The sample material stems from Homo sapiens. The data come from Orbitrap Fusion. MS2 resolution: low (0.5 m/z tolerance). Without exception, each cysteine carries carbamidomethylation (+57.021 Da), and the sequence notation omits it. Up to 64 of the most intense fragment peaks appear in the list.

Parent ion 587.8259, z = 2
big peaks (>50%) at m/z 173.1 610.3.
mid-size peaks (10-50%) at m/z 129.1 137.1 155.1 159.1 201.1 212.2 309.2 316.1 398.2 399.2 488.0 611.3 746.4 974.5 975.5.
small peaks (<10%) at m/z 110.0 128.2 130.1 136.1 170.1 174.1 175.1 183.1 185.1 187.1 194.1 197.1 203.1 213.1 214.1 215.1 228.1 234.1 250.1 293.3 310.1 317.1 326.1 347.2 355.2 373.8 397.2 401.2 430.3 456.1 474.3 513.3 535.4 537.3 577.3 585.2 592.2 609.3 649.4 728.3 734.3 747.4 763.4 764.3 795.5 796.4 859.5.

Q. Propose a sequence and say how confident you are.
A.
  TVDLK(+8.01)PDWGK(+8.01): 99%

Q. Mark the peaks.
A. a(2) at 173.1 | y(5) at 610.3 | y(1)-H2O at 137.1 | y(8) at 974.5 | y(3) at 398.2 | b(3) at 316.1 | b(2) at 201.1 | y(8)++ at 488.0 | y(6) at 746.4 | Imm-W at 159.1 | y(5) iso1 at 611.3 | y(2) at 212.2 | y(8) iso1 at 975.5 | y(1) at 155.1 | y(7) at 859.5 | y(5)-H2O at 592.2 | y(2)-H2O at 194.1 | a(4) at 401.2 | y(4) at 513.3 | y(6) iso1 at 747.4 | y(6)++ at 373.8 | y(7)++ at 430.3 | y(6)-H2O at 728.3 | b(2)-H2O at 183.1

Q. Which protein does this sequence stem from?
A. Stress-induced-phosphoprotein 1 (STIP1, P31948), residues 64 to 73.